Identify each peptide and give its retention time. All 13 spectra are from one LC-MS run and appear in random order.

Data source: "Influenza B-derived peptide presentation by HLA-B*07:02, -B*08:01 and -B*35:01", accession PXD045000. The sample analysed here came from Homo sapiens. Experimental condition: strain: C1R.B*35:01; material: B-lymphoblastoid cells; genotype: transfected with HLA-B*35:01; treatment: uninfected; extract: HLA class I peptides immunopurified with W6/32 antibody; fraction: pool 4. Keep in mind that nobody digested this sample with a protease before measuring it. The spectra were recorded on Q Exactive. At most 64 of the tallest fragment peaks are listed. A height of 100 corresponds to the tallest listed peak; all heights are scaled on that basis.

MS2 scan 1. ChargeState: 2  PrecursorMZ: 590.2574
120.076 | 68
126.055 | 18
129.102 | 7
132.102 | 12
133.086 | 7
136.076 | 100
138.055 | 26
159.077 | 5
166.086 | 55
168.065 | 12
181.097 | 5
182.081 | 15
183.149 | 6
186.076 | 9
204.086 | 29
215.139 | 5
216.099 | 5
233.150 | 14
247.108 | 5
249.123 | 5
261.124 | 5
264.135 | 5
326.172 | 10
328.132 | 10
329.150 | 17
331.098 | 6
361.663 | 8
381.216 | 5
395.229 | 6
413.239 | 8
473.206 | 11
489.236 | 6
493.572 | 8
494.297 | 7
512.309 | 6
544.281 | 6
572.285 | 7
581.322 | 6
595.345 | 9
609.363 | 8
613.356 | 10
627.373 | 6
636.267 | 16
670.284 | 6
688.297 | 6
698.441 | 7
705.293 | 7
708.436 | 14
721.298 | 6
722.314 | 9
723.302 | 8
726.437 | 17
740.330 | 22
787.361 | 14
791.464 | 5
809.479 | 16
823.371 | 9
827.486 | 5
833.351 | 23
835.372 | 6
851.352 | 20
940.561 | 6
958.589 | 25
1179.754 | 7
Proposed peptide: YPLDM(ox)SQYF
Assignment confidence: confident
Assignments: 136.076 (Y immonium), 166.086 (y1), 833.351 (b7-H2O), 329.150 (y2), 636.267 (b5), 787.361 (b7-CH4SO), 473.206 (internal PLDM(ox)), 326.172 (internal PLD), 723.302 (b6), 705.293 (b6-H2O), 489.236 (b4), 688.297 (internal PLDM(ox)SQ), 261.124 (b2)
RT: 64.9 min

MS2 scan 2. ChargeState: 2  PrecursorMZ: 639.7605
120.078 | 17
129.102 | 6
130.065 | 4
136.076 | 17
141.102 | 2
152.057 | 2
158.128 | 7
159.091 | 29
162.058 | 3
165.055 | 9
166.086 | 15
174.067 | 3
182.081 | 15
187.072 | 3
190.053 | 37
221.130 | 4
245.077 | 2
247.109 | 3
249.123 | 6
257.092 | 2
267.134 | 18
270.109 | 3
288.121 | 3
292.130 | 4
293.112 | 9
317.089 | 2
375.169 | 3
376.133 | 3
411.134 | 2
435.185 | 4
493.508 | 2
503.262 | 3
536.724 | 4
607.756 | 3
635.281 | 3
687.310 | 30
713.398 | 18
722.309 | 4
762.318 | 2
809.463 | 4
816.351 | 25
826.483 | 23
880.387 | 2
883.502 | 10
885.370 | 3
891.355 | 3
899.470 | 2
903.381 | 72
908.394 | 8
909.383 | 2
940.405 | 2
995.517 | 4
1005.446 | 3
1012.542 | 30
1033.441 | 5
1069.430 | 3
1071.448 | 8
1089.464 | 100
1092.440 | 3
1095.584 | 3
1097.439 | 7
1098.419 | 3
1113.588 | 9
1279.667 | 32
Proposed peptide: (ac)-M(ox)WSEGRYEY
Assignment confidence: confident
Assignments: 1089.464 (y8), 903.381 (y7), 190.053 (b1), 687.310 (y5), 159.091 (W immonium), 816.351 (y6), 136.076 (Y immonium), 182.081 (y1), 293.112 (y2-H2O), 1071.448 (y8-H2O), 1097.439 (b8), 1033.441 (b8-CH4SO), 536.724 (y8-NH3^2), 607.756 (prec-CH4SO^2), 376.133 (b2), 885.370 (y7-H2O), 162.058 (a1), 187.072 (internal EG)
RT: 54.7 min

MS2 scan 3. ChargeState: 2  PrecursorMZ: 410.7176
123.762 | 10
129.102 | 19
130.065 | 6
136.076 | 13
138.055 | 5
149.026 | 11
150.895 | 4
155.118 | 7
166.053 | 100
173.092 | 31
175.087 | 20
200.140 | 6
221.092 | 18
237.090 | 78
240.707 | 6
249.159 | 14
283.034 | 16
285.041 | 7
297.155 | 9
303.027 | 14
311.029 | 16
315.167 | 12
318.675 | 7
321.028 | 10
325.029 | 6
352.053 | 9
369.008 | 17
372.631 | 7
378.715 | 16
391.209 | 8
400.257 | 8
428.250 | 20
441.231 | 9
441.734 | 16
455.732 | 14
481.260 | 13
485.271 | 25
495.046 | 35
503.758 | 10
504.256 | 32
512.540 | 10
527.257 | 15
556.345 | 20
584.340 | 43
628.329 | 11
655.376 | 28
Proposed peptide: KADIGVAM(ox)
Assignment confidence: confident
Assignments: 166.053 (y1), 237.090 (y2), 584.340 (b6), 173.092 (y2-CH4SO), 655.376 (b7), 485.271 (b5), 428.250 (b4), 556.345 (a6), 378.715 (prec-CH4SO^2), 315.167 (b3), 628.329 (y7-CH4SO), 297.155 (b3-H2O), 400.257 (a4), 200.140 (b2)
RT: 24.0 min

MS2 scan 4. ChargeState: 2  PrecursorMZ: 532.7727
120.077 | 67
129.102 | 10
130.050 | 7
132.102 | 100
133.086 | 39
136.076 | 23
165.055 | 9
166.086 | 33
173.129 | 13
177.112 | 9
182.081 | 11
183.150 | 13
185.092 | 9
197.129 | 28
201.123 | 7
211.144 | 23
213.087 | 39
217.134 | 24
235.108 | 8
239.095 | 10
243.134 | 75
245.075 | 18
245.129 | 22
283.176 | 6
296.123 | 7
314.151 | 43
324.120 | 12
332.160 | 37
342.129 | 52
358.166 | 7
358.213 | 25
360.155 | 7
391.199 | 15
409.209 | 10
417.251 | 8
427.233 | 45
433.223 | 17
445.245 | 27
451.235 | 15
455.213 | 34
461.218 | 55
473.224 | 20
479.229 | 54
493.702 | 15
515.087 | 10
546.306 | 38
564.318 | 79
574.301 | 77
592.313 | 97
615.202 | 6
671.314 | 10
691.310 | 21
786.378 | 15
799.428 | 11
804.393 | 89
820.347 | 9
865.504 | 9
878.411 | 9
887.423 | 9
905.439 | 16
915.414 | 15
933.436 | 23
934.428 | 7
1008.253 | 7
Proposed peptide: LPFSFPDEL
Assignment confidence: probable
Assignments: 132.102 (y1), 592.313 (b5), 804.393 (b7), 564.318 (a5), 574.301 (b5-H2O), 243.134 (y2-H2O), 479.229 (internal PFSF), 342.129 (internal PDE), 427.233 (b4-H2O), 314.151 (internal PFS-H2O), 213.087 (internal PD), 332.160 (internal PFS), 455.213 (y4-H2O), 445.245 (b4), 358.213 (b3), 217.134 (internal PF-CO), 211.144 (b2), 933.436 (b8), 245.129 (internal PF), 691.310 (internal PFSFPD), 473.224 (y4), 245.075 (internal DE), 905.439 (a8), 786.378 (b7-H2O), 183.150 (a2), 324.120 (internal PDE-H2O), 185.092 (internal PD-CO), 235.108 (internal FS), 417.251 (a4), 360.155 (internal FPD)
RT: 76.7 min

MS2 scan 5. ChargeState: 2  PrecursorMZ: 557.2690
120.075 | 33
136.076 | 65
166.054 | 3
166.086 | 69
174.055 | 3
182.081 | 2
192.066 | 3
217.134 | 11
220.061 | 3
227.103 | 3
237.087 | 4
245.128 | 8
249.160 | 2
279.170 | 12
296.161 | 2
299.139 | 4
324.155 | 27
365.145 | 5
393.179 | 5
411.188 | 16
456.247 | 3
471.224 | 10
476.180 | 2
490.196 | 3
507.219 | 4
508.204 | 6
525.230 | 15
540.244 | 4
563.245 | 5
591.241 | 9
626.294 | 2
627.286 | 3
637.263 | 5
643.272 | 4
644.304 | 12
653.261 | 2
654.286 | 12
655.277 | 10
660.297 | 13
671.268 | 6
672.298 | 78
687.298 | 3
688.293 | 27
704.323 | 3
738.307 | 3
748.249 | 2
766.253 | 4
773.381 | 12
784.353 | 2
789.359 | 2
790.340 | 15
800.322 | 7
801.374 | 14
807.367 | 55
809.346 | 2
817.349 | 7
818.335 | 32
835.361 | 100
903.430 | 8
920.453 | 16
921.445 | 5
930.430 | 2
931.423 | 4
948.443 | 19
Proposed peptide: FPPESNYLF
Assignment confidence: confident
Assignments: 835.361 (b7), 672.298 (b6), 166.086 (y1), 136.076 (Y immonium), 807.367 (a7), 818.335 (b7-NH3), 688.293 (internal PPESNY), 324.155 (internal PPE), 948.443 (b8), 411.188 (internal PPES), 920.453 (a8), 525.230 (internal PPESN), 279.170 (y2), 654.286 (b6-H2O), 644.304 (a6), 217.134 (a2), 655.277 (b6-NH3), 471.224 (b4), 591.241 (internal PESNY), 245.128 (b2), 817.349 (b7-H2O), 365.145 (internal SNY), 931.423 (b8-NH3), 540.244 (b5-H2O), 227.103 (internal PE), 704.323 (internal PESNYL), 930.430 (b8-H2O)
RT: 72.9 min

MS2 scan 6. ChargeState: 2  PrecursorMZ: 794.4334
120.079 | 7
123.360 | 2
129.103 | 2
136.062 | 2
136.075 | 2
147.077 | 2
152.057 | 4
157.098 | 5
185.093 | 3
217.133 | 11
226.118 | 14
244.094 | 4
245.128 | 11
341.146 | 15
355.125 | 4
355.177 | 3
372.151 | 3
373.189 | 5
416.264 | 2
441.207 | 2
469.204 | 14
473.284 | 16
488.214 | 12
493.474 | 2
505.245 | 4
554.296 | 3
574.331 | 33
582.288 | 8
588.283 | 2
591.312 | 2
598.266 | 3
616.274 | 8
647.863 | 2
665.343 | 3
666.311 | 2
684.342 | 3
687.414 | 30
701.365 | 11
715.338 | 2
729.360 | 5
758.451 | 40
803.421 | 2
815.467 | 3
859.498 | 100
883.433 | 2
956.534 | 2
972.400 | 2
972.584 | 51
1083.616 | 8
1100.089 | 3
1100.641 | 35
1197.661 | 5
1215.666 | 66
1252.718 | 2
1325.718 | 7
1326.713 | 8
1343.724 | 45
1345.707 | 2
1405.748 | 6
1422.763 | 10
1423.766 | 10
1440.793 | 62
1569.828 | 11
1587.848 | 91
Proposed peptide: FPQDQLTALTGRIQ
Assignment confidence: confident
Assignments: 859.498 (y8), 1587.848 (prec), 1215.666 (y11), 1440.793 (y13), 972.584 (y9), 1343.724 (y12), 758.451 (y7), 1100.641 (y10), 574.331 (y5), 687.414 (y6), 473.284 (y4), 341.146 (internal PQD), 469.204 (internal PQDQ), 226.118 (internal PQ), 488.214 (b4), 217.133 (a2), 701.365 (a6), 245.128 (b2), 1423.766 (b13-H2O), 1422.763 (y13-H2O), 616.274 (b5), 1083.616 (y10-NH3), 582.288 (internal PQDQL), 1326.713 (y12-NH3), 120.079 (F immonium), 1325.718 (y12-H2O), 729.360 (b6), 373.189 (b3), 1197.661 (y11-H2O), 244.094 (internal QD), 355.177 (b3-H2O), 372.151 (internal QDQ), 598.266 (b5-H2O), 416.264 (y3), 883.433 (b8-H2O), 147.077 (y1)
RT: 58.4 min

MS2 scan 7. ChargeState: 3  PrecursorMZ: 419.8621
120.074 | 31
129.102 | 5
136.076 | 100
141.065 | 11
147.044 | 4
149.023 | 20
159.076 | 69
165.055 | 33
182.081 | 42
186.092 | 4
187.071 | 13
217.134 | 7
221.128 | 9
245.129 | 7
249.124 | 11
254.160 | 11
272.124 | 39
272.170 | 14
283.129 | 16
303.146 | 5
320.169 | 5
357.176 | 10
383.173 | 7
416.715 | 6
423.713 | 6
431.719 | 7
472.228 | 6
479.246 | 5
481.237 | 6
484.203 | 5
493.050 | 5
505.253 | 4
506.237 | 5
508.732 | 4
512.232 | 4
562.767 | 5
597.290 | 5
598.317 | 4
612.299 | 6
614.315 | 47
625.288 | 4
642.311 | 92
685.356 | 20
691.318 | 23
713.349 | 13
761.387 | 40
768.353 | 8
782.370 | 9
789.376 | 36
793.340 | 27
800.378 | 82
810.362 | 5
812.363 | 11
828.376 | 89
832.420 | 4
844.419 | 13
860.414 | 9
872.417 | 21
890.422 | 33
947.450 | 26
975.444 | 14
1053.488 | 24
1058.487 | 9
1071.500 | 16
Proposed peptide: DAYRQGHFTY
Assignment confidence: confident
Assignments: 136.076 (Y immonium), 828.376 (b7), 800.378 (a7), 159.076 (a2), 182.081 (y1), 890.422 (y7-H2O), 947.450 (a8), 1053.488 (y8-H2O), 691.318 (b6), 283.129 (y2), 1071.500 (y8), 975.444 (b8), 187.071 (b2), 1058.487 (b9-H2O), 479.246 (internal RQGH), 506.237 (b4), 810.362 (b7-H2O), 562.767 (y9-H2O^2), 505.253 (internal YRQG)
RT: 32.4 min

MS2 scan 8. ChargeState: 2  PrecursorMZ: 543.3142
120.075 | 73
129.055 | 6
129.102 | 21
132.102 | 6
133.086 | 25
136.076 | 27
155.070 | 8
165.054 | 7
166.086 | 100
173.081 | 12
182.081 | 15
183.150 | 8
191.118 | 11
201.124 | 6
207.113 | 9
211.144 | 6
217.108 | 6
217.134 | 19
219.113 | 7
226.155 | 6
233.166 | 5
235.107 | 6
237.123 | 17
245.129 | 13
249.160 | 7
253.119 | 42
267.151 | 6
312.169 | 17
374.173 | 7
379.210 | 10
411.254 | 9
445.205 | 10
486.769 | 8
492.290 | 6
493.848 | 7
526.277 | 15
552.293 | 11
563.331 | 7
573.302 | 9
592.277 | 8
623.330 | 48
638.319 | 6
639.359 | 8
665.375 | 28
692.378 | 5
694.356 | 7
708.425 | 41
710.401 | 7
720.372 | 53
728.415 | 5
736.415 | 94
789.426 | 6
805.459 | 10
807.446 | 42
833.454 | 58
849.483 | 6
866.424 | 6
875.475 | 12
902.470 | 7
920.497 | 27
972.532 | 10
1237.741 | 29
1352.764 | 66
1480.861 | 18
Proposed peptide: IPFLGHAIAF
Assignment confidence: confident
Assignments: 166.086 (y1), 736.415 (b7), 623.330 (internal PFLGHA), 708.425 (a7), 665.375 (b6), 237.123 (y2), 875.475 (y8), 552.293 (internal PFLGH), 379.210 (internal LGHA), 972.532 (y9), 183.150 (a2), 486.769 (y9^2), 219.113 (y2-H2O), 211.144 (b2), 728.415 (y7)
RT: 69.7 min

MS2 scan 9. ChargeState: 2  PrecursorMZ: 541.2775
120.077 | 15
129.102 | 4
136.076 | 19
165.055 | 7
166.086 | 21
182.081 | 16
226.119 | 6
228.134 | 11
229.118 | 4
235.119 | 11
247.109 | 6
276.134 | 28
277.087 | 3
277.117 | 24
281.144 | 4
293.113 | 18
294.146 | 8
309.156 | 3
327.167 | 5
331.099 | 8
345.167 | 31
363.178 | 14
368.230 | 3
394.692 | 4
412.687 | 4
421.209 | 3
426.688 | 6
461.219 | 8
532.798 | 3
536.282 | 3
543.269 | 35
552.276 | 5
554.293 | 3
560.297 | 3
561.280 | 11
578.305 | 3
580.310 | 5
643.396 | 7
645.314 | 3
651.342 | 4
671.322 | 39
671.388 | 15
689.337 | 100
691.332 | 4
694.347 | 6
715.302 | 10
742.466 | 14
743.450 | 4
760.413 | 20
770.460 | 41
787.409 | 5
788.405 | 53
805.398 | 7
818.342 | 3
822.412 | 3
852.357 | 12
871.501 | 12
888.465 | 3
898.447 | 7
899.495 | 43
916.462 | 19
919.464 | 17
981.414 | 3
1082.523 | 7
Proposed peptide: HPQPTQVQF
Assignment confidence: confident
Assignments: 689.337 (b6), 788.405 (b7), 671.322 (b6-H2O), 543.269 (b5-H2O), 276.134 (y2-H2O), 277.117 (y2-NH3), 166.086 (y1), 760.413 (a7), 916.462 (b8), 363.178 (b3), 561.280 (b5), 228.134 (internal QV), 235.119 (b2), 294.146 (y2), 898.447 (b8-H2O), 226.119 (internal PQ), 552.276 (internal PQPTQ), 327.167 (internal QPT), 281.144 (b5^2), 651.342 (internal PQPTQV), 888.465 (a8), 554.293 (internal PTQVQ), 309.156 (internal QPT-H2O)
Probably mixed in: YPQNPDHVL, charge 2, m/z 541.77; its peaks: 368.230 (y3), 580.310 (y5), 694.347 (y6), 715.302 (b6), 822.412 (y7), 919.464 (y8)
RT: 35.2 min

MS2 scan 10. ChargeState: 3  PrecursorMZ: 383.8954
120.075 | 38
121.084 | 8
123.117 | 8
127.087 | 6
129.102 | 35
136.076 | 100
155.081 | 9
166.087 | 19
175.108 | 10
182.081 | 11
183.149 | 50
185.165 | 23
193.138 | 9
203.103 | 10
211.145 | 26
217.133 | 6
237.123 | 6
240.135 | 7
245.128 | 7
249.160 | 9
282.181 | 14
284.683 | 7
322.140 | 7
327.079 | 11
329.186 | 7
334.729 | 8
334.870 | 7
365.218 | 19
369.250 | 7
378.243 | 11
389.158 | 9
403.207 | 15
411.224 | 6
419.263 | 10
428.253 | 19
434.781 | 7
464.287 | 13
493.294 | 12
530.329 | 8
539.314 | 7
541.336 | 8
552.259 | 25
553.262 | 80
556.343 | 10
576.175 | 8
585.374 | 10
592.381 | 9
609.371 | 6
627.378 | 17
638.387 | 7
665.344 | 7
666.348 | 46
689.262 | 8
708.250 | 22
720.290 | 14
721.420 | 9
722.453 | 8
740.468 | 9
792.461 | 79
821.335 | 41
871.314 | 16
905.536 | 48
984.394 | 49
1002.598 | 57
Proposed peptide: FPLAEKVKAF
Assignment confidence: confident
Assignments: 792.461 (y7), 1002.598 (y9), 365.218 (y3), 166.087 (y1), 428.253 (internal AEKV), 282.181 (internal PLA), 464.287 (y4), 493.294 (y9-NH3^2), 721.420 (y6), 592.381 (y5), 334.870 (y9^3), 638.387 (internal PLAEKV), 539.314 (internal PLAEK), 245.128 (b2), 217.133 (a2), 411.224 (internal PLAE), 237.123 (y2)
RT: 47.8 min

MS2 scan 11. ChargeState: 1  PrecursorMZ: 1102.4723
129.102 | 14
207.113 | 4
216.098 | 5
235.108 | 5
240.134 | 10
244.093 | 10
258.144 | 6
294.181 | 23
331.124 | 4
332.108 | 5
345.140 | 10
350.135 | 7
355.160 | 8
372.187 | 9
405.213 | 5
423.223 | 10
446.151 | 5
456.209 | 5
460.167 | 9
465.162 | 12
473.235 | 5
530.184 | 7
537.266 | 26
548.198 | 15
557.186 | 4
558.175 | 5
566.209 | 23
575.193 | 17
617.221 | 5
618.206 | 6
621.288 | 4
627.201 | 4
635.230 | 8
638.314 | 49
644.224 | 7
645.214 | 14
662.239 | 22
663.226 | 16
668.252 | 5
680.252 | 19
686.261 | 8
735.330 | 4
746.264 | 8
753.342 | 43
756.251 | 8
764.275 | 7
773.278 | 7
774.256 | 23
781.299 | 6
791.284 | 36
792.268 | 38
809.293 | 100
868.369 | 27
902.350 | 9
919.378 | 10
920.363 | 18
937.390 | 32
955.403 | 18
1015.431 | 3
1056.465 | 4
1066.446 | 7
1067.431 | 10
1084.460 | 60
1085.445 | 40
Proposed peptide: SFDDTNEKF
Assignment confidence: confident
Assignments: 809.293 (b7), 1084.460 (prec-H2O), 638.314 (y5), 753.342 (y6), 1085.445 (prec-NH3), 792.268 (b7-NH3), 791.284 (b7-H2O), 937.390 (b8), 868.369 (y7), 537.266 (y4), 566.209 (b5), 294.181 (y2), 662.239 (b6-H2O), 680.252 (b6), 920.363 (b8-NH3), 663.226 (b6-NH3), 548.198 (b5-H2O), 465.162 (b4), 240.134 (internal EK-H2O), 345.140 (internal TNE), 423.223 (y3), 919.378 (b8-H2O), 244.093 (internal NE), 372.187 (internal NEK), 460.167 (internal DTNE), 350.135 (b3), 781.299 (a7), 258.144 (internal EK), 235.108 (b2), 405.213 (y3-H2O), 332.108 (internal DDT), 446.151 (internal DDTN), 216.098 (internal TN), 473.235 (internal TNEK), 331.124 (internal DTN), 735.330 (y6-H2O), 207.113 (a2), 621.288 (y5-NH3), 1015.431 (y8)
RT: 36.5 min

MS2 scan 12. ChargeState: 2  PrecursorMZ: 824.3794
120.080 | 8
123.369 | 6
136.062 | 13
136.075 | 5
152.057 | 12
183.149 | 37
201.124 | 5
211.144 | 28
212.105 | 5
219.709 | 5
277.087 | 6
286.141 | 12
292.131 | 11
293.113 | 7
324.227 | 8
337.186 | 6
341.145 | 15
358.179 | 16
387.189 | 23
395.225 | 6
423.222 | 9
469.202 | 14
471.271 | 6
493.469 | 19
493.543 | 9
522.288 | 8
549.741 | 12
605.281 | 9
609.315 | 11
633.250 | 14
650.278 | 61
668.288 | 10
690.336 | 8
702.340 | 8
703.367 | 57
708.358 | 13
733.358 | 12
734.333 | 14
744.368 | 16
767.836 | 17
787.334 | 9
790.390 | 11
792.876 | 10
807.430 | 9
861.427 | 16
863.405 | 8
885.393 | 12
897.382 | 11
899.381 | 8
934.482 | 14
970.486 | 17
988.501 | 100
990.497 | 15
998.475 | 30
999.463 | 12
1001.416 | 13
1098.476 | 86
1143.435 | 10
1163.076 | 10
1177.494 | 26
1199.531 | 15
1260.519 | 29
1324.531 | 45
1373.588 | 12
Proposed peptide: LPIM(ox)FDQHPNEQY
Assignment confidence: confident
Assignments: 650.278 (y5), 1324.531 (y10), 183.149 (a2), 998.475 (b8), 211.144 (b2), 1177.494 (y9), 970.486 (a8), 767.836 (y12^2), 861.427 (b7), 358.179 (internal PIM(ox)), 341.145 (internal PNE), 934.482 (b8-CH4SO), 633.250 (y5-NH3), 469.202 (internal PNEQ), 733.358 (b6), 292.131 (y2-H2O), 897.382 (y7-H2O), 605.281 (b10^2), 787.334 (y6), 120.080 (F immonium), 324.227 (b3), 293.113 (y2-NH3), 471.271 (b4), 136.075 (Y immonium)
RT: 49.9 min

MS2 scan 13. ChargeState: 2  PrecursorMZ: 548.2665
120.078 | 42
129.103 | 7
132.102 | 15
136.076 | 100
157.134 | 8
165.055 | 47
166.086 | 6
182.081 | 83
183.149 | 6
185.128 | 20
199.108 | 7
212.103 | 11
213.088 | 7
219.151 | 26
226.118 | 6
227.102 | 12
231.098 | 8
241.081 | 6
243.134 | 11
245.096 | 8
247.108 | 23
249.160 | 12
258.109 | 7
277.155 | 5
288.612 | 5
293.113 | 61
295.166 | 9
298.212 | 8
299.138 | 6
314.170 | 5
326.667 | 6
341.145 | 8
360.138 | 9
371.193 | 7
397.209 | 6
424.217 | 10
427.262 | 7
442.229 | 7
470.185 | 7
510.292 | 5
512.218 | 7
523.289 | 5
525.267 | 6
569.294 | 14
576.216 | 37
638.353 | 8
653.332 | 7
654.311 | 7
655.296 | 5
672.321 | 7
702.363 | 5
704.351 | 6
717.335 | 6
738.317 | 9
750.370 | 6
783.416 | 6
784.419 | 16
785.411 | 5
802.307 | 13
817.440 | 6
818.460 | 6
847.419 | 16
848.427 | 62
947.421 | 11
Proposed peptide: IALEQTEEY
Assignment confidence: confident
Assignments: 136.076 (Y immonium), 182.081 (y1), 293.113 (y2-H2O), 185.128 (b2), 360.138 (internal TEE), 157.134 (a2), 298.212 (b3), 638.353 (b6-H2O), 442.229 (internal ALEQ), 371.193 (internal LEQ), 314.170 (internal ALE), 785.411 (b7)
RT: 47.7 min